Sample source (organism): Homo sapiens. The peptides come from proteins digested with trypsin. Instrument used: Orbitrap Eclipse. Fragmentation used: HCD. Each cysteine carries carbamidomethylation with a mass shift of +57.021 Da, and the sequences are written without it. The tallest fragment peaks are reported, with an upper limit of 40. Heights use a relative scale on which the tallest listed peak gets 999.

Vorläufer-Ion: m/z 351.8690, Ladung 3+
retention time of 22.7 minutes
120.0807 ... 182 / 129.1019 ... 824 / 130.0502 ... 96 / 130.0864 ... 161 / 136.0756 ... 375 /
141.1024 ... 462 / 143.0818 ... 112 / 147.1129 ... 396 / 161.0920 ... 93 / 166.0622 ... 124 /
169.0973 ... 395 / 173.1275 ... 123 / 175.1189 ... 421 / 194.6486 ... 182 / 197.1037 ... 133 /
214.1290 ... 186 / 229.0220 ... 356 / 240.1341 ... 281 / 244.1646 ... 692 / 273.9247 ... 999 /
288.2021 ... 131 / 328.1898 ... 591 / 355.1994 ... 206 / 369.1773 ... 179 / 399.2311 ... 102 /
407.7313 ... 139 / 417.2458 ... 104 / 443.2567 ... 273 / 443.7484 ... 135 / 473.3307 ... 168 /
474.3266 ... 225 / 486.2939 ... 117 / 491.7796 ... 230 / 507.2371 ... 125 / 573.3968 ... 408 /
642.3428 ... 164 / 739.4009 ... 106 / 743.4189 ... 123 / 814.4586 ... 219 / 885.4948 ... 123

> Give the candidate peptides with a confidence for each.
APAAEKLEPK [secure, 99%]

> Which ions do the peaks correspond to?
y1-H2O 129.1019 | y1-NH3 130.0864 | a2 141.1024 | y1 147.1129 | b2 169.0973 | b3 240.1341 | y2 244.1646 | y9 3+ 328.1898 | y3-H2O 355.1994 | internal PAAE 369.1773 | y7-NH3 2+ 399.2311 | y7 2+ 407.7313 | y8 2+ 443.2567 | y4 486.2939 | y9 2+ 491.7796 | y6 743.4189 | y7 814.4586 | y8 885.4948